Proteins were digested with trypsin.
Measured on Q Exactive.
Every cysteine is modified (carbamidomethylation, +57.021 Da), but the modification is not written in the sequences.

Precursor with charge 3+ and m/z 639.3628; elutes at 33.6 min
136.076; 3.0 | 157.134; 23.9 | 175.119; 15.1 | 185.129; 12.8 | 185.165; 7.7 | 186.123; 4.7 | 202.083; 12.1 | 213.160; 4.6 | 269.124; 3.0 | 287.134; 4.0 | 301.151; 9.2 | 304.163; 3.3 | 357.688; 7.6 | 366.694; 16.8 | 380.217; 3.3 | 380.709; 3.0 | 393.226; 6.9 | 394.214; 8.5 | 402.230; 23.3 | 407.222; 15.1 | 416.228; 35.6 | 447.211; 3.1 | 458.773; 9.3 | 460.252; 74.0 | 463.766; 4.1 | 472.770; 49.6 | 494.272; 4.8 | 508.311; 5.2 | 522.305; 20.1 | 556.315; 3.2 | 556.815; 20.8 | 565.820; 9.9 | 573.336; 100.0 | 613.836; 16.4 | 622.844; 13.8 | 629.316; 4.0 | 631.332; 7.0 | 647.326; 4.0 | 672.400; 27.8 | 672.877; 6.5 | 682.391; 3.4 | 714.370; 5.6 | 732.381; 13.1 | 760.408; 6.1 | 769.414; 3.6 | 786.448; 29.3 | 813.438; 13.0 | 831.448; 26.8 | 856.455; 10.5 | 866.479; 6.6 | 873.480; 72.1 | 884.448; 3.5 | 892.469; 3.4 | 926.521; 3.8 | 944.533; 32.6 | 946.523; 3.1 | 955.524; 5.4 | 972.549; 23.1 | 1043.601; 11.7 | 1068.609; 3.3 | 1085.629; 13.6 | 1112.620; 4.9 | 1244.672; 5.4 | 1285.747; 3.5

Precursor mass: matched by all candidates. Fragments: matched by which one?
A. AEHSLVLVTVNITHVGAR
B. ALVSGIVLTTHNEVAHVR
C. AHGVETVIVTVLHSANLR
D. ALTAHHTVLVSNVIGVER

Selected: D, ALTAHHTVLVSNVIGVER. Number of matched b and y ions: 2 for A, 3 for B, 2 for C and 25 for D.

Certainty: 99%
Ions assigned: 175.119: y1, 304.163: y2, 460.252: y4, 573.336: y5, 672.400: y6, 786.448: y7, 873.480: y8, 972.549: y9, 1085.629: y10, 1285.747: y12, 866.479: y16^2+, 185.129: b2, 494.272: b5, 631.332: b6, 732.381: b7, 366.694: b7^2+, 831.448: b8, 416.228: b8^2+, 944.533: b9, 472.770: b9^2+, 1043.601: b10, 522.305: b10^2+, 565.820: b11^2+, 1244.672: b12, 622.844: b12^2+, 287.134: y2-NH3, 556.315: y5-NH3, 856.455: y8-NH3, 955.524: y9-NH3, 1068.609: y10-NH3, 714.370: b7-H2O, 357.688: b7-H2O^2+, 813.438: b8-H2O, 407.222: b8-H2O^2+, 926.521: b9-H2O, 463.766: b9-H2O^2+, 1112.620: b11-H2O, 556.815: b11-H2O^2+, 613.836: b12-H2O^2+, 157.134: a2, 185.165: int VL-CO, 202.083: int SN, 213.160: int VL, 301.151: int VSN, 447.211: int TAHH